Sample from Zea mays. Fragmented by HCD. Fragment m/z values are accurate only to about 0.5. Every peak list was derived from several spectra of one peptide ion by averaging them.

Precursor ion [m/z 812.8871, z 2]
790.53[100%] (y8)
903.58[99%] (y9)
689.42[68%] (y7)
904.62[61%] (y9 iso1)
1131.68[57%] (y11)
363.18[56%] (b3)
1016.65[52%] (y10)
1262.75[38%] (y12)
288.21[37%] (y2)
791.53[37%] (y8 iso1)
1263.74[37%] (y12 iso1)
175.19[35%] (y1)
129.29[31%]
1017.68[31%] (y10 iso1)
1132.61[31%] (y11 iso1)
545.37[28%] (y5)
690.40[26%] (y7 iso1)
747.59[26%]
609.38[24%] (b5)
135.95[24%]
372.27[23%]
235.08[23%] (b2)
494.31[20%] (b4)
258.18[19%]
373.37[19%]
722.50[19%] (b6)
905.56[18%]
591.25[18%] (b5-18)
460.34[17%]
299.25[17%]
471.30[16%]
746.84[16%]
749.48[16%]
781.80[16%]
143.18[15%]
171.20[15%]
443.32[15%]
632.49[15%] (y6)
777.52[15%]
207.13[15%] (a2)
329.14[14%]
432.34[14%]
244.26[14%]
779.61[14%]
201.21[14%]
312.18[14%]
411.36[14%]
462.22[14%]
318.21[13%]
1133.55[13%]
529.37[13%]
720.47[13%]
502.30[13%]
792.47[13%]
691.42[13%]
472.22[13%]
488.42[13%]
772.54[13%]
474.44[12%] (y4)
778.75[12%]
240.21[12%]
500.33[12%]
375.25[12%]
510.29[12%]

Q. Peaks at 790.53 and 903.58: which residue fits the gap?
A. The two peaks differ by 113.05; this matches leucine or isoleucine (L/I), residue mass 113.08.

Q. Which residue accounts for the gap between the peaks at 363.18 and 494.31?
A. Taking the difference yields 131.13, in agreement with methionine (M), residue mass 131.04.

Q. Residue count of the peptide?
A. 15 residues in total.

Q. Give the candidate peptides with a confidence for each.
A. M[Oxidation]SQMDILTGSAGEIR, fairly high, 95%

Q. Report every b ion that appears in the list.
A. b2, b3, b4, b5 and b6.